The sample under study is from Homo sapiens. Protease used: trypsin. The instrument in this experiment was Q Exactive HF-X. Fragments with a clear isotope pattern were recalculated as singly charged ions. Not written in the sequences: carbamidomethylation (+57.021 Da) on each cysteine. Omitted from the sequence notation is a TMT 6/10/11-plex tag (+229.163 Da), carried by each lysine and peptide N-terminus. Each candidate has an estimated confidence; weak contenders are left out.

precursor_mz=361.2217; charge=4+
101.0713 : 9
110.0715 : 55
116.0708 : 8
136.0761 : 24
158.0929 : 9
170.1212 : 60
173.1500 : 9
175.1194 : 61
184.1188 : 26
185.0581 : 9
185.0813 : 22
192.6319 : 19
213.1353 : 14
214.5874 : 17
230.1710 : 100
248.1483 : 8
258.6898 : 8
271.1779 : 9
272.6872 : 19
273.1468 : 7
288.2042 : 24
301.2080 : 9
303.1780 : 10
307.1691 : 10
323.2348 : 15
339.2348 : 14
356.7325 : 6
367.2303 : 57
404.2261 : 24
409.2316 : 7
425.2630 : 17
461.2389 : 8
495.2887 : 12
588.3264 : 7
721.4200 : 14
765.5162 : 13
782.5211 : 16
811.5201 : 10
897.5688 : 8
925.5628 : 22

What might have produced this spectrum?
HSKNITQR
Reliability: confident
Alternatives: none close

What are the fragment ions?
- y1, 175.1194
- y2, 303.1780
- y3, 404.2261
- b1, 367.2303
- b1²⁺, 184.1188
- b3, 811.5201
- b3³⁺, 271.1779
- b4, 925.5628
- y1-NH3, 158.0929
- a1, 339.2348
- a4, 897.5688
- immonium Q, 101.0713
- immonium H, 110.0715
- cleaved tag, 230.1710